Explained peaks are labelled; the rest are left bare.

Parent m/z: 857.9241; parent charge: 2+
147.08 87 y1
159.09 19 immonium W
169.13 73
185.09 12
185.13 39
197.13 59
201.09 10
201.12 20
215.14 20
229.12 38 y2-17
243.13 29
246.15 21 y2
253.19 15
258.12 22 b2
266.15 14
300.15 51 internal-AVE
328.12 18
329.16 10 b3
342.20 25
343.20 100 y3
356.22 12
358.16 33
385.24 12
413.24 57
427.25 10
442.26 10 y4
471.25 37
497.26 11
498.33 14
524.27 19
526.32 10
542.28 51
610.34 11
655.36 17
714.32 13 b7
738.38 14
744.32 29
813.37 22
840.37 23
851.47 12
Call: AWAEANAVEFPSVPVQ
Estimated confidence: fairly confident, 90%
Elemental formula: C79H115N19O24; Error: -1.5 ppm; Source protein: sphingolipid C(9)-methyltransferase (MMYC01_203310, A0A175W8H5); Observed mass: 1713.834 Da

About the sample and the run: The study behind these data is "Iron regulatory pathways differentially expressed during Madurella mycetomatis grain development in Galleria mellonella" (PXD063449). Material from Madurella mycetomatis was analysed. Conditions of this sample: strain: MM55; material: mycelia; treatment: iron limitation; time: 7 days; medium: iron-deplete yeast nitrogen base with glucose and glutamine, pH 6.5; extract: SDS lysate, FASP tryptic digest. Cleaved with trypsin. Run on Q Exactive, fragmented with HCD.